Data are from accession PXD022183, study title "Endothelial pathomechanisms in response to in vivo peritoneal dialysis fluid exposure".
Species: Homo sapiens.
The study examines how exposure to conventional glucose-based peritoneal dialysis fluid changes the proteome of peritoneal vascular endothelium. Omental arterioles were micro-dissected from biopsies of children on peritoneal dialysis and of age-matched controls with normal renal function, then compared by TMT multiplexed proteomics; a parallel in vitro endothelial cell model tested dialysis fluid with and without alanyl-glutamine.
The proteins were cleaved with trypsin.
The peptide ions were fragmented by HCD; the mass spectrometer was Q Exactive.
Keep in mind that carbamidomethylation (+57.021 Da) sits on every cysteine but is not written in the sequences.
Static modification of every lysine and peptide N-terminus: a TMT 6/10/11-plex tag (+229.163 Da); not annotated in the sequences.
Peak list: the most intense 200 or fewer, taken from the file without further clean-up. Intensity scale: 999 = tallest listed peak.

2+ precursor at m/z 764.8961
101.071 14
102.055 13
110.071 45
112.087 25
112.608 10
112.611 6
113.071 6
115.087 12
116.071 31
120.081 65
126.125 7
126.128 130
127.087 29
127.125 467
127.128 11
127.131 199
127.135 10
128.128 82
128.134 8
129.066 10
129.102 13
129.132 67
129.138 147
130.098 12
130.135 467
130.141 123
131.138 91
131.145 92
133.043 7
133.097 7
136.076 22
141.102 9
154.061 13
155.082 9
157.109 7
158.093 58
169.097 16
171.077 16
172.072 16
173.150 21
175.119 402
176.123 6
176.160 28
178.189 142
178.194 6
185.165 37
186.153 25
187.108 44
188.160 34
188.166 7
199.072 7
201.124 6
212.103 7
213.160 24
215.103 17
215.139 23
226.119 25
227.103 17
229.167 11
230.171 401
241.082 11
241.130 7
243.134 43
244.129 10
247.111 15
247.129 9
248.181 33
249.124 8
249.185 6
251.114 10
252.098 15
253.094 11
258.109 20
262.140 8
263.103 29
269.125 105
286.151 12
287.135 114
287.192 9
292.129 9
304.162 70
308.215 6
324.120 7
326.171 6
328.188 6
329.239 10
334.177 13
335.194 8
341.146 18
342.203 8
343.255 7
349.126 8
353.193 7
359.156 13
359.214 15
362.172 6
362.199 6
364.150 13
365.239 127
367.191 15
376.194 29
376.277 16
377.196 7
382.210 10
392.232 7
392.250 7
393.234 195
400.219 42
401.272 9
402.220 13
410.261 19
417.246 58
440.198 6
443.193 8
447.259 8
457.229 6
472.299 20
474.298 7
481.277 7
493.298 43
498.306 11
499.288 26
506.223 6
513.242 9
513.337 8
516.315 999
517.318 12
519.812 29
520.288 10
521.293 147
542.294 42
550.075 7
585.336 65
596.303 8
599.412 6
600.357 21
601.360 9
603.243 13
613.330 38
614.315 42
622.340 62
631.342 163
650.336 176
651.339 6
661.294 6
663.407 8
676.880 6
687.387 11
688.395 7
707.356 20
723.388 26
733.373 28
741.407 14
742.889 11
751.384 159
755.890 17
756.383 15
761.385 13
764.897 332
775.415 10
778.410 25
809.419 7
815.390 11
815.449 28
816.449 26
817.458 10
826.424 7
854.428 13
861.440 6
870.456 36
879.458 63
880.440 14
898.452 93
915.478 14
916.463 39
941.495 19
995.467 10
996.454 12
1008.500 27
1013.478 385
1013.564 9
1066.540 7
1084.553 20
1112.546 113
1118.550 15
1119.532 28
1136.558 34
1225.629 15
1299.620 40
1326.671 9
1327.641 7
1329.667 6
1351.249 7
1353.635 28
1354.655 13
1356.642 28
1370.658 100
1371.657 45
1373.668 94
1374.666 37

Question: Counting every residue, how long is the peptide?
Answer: Peptide length = 10 residues.

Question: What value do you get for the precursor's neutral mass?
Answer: With 1.00728 as the proton mass, (m/z − 1.00728) × 2 = 1527.778 Da.

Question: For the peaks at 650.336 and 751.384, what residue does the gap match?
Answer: A residue mass of 101.048, that of threonine (T), matches the observed gap of 101.048.

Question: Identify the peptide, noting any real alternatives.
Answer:
#1 YQETFN(deam)VIER (confidence 0.99)

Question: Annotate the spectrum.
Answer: 101.071 imm Q, 102.055 imm E, 112.087 imm R-NH3, 120.081 imm F, 126.125 reporter ion, 126.128 reporter ion, 127.125 reporter ion, 127.128 reporter ion, 127.131 reporter ion, 127.135 reporter ion, 128.128 reporter ion, 128.134 reporter ion, 129.132 reporter ion, 129.138 reporter ion, 130.135 reporter ion, 130.141 reporter ion, 131.138 reporter ion, 131.145 reporter ion, 136.076 imm Y, 157.109 y1-H2O, 158.093 y1-NH3, 175.119 y1, 176.123 y1 13C, 185.165 internal VI-CO, 187.108 internal N(deam)V-CO, 213.160 internal VI, 215.103 internal N(deam)V, 215.139 internal IE-CO, 230.171 cleaved tag, 243.134 internal IE, 249.124 internal TF, 258.109 internal QE, 263.103 internal FN(deam), 286.151 y2-H2O, 287.135 y2-NH3, 304.162 y2, 328.188 internal N(deam)VI, 341.146 internal QET-H2O, 342.203 internal VIE, 359.156 internal QET, 362.172 internal FN(deam)V, 364.150 internal TFN(deam), 365.239 a1, 393.234 b1, 400.219 y3-NH3, 417.246 y3, 457.229 internal N(deam)VIE, 493.298 a2, 498.306 y4-H2O, 499.288 y4-NH3, 506.223 internal QETF, 516.315 y4, 517.318 y4 13C, 521.293 b2, 613.330 y5-H2O, 614.315 y5-NH3, 622.340 a3, 631.342 y5, 650.336 b3, 651.339 b3 13C, 723.388 a4, 733.373 b4-H2O, 751.384 b4, 755.890 prec-H2O 2+, 756.383 prec-NH3 2+, 761.385 y6-NH3, 764.897 prec 2+, 778.410 y6, 861.440 y7-H2O, 870.456 a5, 879.458 y7, 880.440 b5-H2O, 898.452 b5, 995.467 b6-H2O, 996.454 b6-NH3, 1008.500 y8, 1013.478 b6, 1084.553 a7, 1112.546 b7, 1118.550 y9-H2O, 1119.532 y9-NH3, 1136.558 y9, 1225.629 b8

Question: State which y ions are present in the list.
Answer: y1, y2, y3, y4, y5, y6, y7, y8 and y9.

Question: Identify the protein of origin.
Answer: Delta(3,5)-Delta(2,4)-dienoyl-CoA isomerase, mitochondrial (ECH1, Q13011), residues 149 to 158.

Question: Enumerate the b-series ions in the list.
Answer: b1, b2, b3, b4, b5, b6, b7 and b8.

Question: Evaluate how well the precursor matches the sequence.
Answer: The deviation from the calculated m/z of 764.8959 is +0.3 ppm.